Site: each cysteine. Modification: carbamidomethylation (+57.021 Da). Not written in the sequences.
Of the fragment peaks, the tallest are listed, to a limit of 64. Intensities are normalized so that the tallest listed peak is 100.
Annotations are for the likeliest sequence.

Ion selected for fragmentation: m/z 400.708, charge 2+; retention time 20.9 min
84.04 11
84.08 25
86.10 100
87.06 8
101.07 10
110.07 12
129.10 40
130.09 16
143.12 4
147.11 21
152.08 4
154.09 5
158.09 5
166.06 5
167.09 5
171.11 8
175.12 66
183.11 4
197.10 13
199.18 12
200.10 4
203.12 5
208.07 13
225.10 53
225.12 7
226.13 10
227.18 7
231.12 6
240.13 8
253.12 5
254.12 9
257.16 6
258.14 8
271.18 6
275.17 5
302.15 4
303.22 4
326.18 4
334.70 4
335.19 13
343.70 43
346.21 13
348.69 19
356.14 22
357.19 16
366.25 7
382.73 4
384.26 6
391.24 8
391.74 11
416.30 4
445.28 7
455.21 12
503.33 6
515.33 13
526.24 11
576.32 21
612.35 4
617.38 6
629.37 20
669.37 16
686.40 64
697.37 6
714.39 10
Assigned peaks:
147.11 y1
275.17 y2
346.21 y3
445.28 y4
576.32 y5
357.19 y6++
225.10 b2
356.14 b3
455.21 b4
526.24 b5
129.10 y1-H2O
130.09 y1-NH3
257.16 y2-H2O
258.14 y2-NH3
197.10 a2
302.15 int MVA
84.04 imm Q-NH3
84.08 imm K-NH3
101.07 imm Q
110.07 imm H
Matches:
- SHMVAQK	99%
Mods: none
Chemical formula: C33H57N11O10S
Calculated mass: 799.4011 Da
Matched intensity: 36%
Bonds covered: 6 of 6
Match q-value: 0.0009
Neutral mass: 799.401 Da

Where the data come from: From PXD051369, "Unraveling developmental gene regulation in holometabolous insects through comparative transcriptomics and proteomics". This sample is of Bombyx mori origin. Protease for the digest: trypsin. Spectra from Orbitrap Exploris 480, fragmentation method HCD.